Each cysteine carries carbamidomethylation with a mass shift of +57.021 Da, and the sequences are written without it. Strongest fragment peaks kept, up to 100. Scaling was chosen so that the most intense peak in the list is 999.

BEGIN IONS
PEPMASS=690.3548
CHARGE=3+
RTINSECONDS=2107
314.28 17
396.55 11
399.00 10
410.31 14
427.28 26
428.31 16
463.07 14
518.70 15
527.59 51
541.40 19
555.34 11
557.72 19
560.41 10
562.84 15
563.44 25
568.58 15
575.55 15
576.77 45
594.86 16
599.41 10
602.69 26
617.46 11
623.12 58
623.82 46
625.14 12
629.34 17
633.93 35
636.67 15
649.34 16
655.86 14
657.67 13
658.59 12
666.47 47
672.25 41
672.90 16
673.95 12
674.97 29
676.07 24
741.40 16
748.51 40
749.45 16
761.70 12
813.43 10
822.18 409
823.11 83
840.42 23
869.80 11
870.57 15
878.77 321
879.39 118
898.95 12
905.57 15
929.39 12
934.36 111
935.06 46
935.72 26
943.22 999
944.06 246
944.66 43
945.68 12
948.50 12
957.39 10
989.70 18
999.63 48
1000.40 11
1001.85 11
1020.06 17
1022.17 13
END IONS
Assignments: 527.59 y8++, 748.51 y12++, 822.18 y13++ +F, 878.77 y14++ +L, 943.22 y15++ +E, 999.63 y16++ +L, 427.28 b4, 674.97 y11-H2O++, 934.36 y15-H2O++ or y15-NH3++
Best match: ALELFEELAENKEDYKK (very strong)
Modified residues: none
Molecular formula: C93H145N21O32
Monoisotopic mass: 2068.0365 Da
Matched intensity: 57%
Source protein: Heat shock protein 83 (Tb10.26.1080, Q389P1)
Protein's organism: Trypanosoma brucei
Residues the ladder does not order: E6-A9, E10-K17

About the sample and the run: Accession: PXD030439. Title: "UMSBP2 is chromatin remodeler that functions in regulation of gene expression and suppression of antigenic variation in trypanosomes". The specimen is from Trypanosoma brucei. Sample conditions: material: cell lysate; treatment: affinity pull-down with TbUMSBP2 bait; extract: high-salt eluate, SDS-PAGE gel band, tryptic digest. Digested with trypsin. The peptide ions were fragmented by CID; the mass spectrometer was LTQ Orbitrap. Fragments were measured at unit resolution, so match them within 0.5 m/z.